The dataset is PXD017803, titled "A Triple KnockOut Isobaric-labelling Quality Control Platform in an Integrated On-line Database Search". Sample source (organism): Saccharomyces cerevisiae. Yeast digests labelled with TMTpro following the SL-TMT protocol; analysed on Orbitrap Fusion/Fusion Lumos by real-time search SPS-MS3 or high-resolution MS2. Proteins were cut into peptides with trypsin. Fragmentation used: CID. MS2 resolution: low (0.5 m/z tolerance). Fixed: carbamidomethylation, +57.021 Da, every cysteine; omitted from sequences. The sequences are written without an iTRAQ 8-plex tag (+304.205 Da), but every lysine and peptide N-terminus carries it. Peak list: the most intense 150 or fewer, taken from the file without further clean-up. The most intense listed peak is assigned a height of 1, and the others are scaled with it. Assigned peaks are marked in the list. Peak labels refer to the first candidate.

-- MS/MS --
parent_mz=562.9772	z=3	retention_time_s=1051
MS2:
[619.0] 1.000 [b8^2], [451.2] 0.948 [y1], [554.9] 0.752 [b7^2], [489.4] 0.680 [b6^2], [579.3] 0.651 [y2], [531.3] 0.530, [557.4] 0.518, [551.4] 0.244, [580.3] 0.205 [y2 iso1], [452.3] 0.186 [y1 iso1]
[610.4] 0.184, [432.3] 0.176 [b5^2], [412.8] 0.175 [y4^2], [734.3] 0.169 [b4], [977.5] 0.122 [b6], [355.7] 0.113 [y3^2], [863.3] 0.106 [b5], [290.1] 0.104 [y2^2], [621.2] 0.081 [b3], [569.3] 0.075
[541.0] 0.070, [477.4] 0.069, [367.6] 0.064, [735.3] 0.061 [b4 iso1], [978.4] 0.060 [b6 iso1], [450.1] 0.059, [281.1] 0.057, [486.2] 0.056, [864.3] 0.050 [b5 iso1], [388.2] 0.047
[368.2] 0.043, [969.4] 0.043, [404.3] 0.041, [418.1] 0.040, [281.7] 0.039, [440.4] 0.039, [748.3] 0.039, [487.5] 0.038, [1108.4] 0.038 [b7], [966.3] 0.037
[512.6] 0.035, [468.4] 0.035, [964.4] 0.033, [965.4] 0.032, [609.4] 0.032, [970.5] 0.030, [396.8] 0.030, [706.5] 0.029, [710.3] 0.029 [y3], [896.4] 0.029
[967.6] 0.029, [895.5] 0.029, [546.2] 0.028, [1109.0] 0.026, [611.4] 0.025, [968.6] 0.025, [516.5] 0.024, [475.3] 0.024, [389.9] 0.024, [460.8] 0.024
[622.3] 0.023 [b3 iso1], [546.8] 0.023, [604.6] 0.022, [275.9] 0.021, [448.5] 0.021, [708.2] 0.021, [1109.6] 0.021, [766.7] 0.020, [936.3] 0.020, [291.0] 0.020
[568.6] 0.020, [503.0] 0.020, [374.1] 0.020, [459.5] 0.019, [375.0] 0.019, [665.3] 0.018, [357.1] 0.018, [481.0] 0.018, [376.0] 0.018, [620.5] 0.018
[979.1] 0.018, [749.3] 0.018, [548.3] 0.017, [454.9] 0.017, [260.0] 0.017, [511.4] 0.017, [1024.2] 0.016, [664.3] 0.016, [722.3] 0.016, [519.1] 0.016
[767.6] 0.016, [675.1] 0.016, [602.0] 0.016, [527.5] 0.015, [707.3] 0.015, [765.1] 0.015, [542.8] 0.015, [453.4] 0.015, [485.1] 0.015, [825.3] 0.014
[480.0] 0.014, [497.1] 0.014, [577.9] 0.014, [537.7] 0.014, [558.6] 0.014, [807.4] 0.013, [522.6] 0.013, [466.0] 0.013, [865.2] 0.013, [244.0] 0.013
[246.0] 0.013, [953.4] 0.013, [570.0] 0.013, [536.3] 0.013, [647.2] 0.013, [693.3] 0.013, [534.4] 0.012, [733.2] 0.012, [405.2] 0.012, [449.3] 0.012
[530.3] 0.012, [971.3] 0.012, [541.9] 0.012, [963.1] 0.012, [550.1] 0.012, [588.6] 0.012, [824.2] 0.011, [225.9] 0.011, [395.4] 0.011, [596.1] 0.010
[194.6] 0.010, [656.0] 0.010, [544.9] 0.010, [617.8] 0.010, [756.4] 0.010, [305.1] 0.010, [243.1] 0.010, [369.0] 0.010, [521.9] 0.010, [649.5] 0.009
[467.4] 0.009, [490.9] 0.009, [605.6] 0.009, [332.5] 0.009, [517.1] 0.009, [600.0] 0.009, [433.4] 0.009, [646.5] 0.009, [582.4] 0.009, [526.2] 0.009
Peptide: ANMLENMQK
Confidence: 0.99
Other possibilities: none
Modifications: only the fixed ones | Precursor mass error: +2.6 ppm | Cleavages seen: 6 of 8 | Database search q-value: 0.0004 | Source protein: Cytoplasmic 60S subunit biogenesis factor REI1 (REI1, P38344) | Observed mass: 1685.910 Da | Order not fixed by the main ion series: A1-M3